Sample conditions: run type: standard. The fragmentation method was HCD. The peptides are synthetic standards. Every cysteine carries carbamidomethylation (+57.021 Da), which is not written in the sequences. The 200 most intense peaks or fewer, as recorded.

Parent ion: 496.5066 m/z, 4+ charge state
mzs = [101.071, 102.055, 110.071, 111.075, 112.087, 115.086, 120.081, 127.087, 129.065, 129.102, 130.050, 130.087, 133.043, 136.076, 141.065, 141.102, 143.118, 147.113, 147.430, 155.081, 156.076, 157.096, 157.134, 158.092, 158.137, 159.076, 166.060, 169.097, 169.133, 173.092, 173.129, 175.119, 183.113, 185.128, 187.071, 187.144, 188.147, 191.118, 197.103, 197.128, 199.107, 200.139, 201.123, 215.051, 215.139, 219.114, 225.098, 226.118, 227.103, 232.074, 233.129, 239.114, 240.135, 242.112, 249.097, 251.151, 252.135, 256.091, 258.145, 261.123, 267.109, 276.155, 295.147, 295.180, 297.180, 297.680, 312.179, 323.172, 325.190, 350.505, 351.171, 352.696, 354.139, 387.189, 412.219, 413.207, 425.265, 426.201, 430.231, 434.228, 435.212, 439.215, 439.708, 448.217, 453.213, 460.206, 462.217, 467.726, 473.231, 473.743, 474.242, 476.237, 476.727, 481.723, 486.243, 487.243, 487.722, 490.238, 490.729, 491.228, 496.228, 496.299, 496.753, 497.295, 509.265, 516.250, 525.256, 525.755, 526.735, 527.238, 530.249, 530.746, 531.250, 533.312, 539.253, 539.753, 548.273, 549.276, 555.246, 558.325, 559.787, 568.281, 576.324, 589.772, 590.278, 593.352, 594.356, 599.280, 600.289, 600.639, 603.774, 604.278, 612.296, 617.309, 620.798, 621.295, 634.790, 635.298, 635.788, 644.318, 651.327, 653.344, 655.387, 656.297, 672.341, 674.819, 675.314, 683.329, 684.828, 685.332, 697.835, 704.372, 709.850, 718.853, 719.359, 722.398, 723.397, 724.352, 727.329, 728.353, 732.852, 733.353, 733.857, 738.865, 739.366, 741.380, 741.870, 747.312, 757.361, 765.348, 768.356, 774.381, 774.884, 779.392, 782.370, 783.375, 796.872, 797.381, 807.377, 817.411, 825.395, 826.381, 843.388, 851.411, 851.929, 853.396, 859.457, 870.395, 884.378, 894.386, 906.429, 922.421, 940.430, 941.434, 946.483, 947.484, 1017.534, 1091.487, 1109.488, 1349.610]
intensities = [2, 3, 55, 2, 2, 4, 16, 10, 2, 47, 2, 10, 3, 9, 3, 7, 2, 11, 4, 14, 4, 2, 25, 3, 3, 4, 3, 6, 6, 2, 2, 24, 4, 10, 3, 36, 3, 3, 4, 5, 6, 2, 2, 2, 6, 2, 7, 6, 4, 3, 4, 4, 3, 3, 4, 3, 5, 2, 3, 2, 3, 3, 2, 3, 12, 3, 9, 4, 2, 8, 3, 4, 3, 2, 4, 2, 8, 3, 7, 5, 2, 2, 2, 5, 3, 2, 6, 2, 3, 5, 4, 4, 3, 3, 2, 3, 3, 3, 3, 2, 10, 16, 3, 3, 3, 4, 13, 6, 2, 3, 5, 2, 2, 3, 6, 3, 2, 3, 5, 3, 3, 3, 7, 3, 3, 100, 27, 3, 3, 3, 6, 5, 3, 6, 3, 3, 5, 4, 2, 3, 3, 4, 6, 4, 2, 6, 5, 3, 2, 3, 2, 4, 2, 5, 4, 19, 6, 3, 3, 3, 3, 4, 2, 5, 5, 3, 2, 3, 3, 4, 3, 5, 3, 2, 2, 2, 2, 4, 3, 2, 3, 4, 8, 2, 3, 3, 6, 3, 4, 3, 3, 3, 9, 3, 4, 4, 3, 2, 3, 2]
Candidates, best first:
1. LAPGPAKDDTASHEPALHR 99%
PTMs: none | Calculated mass: 1981.9970 Da | Intensity explained: 45% | Order taken from the database: L1-A2, G4-P5, P15-A16
What each peak is:
- immonium E, 102.055
- immonium H, 110.071
- immonium H isotope, 111.075
- immonium R-NH3, 112.087
- internal-PG-CO, 127.087
- internal-AS-H2O, 141.065
- internal-AP-CO, 141.102
- internal-PG, 155.081
- a2, 157.134
- y1-NH3, 158.092
- a2 isotope, 158.137
- internal-AS, 159.076
- internal-AP, 169.097
- internal-TA, 173.092
- y1, 175.119
- b2, 185.128
- internal-SH-CO, 197.103
- internal-EP-CO, 199.107
- internal-AK, 200.139
- internal-SH, 225.098
- internal-APG, 226.118
- internal-EP, 227.103
- internal-HE-CO, 239.114
- internal-HE-H2O, 249.097
- internal-LH, 251.151
- internal-PGP, 252.135
- internal-HE, 267.109
- y2-NH3, 295.147
- y5^2, 297.180
- y5^2 isotope, 297.680
- y2, 312.179
- internal-APGP, 323.172
- y6-H2O^2, 352.696
- internal-SHE, 354.139
- internal-PAKD, 412.219
- y3, 425.265
- y7^2, 430.231
- internal-KDDT, 460.206
- y8^2, 473.743
- y8^2 isotope, 474.242
- y9^2, 509.265
- y10^2, 559.787
- y5-NH3, 576.324
- y5, 593.352
- y5 isotope, 594.356
- y11^2, 617.309
- y12^2, 674.819
- y6, 722.398
- y6 isotope, 723.397
- y13^2, 738.865
- y13^2 isotope, 739.366
- y14^2, 774.381
- y14^2 isotope, 774.884
- y16^2, 851.411
- y7, 859.457
- y8, 946.483
- y8 isotope, 947.484
- y9, 1017.534